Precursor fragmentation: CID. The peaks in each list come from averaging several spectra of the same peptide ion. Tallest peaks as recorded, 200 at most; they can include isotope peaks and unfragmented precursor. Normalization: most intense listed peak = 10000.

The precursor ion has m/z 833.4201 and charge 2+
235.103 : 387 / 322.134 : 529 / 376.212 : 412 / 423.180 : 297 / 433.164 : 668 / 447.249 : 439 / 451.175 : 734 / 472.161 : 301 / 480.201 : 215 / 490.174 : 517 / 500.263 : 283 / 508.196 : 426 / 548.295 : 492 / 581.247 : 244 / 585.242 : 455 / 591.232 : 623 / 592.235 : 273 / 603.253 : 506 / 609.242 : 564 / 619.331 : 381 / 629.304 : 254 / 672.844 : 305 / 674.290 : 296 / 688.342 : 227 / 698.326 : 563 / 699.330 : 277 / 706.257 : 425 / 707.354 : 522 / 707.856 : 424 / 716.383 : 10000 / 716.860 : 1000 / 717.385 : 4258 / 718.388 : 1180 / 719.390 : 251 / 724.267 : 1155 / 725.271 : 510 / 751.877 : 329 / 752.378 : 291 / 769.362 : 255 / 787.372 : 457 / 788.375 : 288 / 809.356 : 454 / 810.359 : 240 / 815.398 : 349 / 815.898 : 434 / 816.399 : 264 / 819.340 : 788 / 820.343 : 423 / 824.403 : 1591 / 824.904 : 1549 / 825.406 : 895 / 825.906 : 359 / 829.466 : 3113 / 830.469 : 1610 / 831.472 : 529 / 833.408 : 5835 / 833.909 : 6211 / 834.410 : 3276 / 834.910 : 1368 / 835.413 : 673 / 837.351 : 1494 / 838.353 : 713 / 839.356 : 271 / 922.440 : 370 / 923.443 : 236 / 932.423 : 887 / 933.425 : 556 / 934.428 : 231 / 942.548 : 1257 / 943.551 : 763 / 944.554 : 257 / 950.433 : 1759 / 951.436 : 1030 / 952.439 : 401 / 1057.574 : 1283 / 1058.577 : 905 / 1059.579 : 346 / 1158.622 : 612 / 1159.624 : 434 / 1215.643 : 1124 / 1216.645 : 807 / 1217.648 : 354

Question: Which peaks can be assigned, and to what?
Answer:
  235.10 b2
  322.13 b3
  376.21 y4
  423.18 a4
  433.16 b4-H2O
  447.25 y5
  451.18 b4
  480.20 a5
  508.20 b5
  548.30 y6
  581.25 a6
  591.23 b6-H2O
  592.24 b6-H2O M+1
  609.24 b6
  619.33 y7
  672.84 y14++
  706.26 b7-H2O
  707.35 y15-H2O++
  707.86 y15-H2O++ M+1
  716.38 y8
  717.39 y8 M+1
  718.39 y8 M+2
  719.39 y8 M+3
  724.27 b7
  725.27 b7 M+1
  751.88 y16++
  752.38 y16++ M+1
  809.36 a8
  810.36 a8 M+1
  819.34 b8-H2O
  820.34 b8-H2O M+1
  824.40 parent-H2O++
  824.90 parent-H2O++ M+1
  825.41 parent-H2O++ M+2
  825.91 parent-H2O++ M+3
  829.47 y9
  830.47 y9 M+1
  831.47 y9 M+2
  833.41 parent++
  833.91 parent++ M+1
  834.41 parent++ M+2
  834.91 parent++ M+3
  837.35 b8
  838.35 b8 M+1
  839.36 b8 M+2
  922.44 a9
  923.44 a9 M+1
  932.42 b9-H2O
  933.43 b9-H2O M+1
  934.43 b9-H2O M+2
  942.55 y10
  943.55 y10 M+1
  944.55 y10 M+2
  950.43 b9
  951.44 b9 M+1
  952.44 b9 M+2
  1057.57 y11
  1058.58 y11 M+1
  1059.58 y11 M+2
  1158.62 y12
  1159.62 y12 M+1
  1215.64 y13
  1216.65 y13 M+1
  1217.65 y13 M+2

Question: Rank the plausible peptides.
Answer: {"YASEGTDLLPATASAAK": "firm"}

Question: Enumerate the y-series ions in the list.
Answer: y4, y5, y6, y7, y8, y9, y10, y11, y12, y13, y14 and y16.